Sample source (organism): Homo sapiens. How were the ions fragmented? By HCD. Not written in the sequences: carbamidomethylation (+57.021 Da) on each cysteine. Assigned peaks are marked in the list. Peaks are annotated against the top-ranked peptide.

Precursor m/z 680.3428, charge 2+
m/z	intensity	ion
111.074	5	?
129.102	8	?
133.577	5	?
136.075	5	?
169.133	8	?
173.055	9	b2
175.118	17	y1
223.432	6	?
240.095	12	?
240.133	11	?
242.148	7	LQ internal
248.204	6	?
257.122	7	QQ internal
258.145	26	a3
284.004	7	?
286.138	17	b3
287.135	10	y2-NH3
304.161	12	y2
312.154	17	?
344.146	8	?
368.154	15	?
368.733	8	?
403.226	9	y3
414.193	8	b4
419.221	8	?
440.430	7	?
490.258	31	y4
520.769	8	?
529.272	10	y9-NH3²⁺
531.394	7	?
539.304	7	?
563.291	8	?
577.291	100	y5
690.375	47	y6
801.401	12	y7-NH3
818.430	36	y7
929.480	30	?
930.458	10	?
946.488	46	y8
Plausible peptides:
1. DGLQQQLSSVER (0.99)
Calculated monoisotopic mass: 1358.6790 Da
Precursor mass error: -5.8 ppm
From protein: Testis-expressed protein 9 (TEX9, Q8N6V9)
Measured neutral mass: 1358.671 Da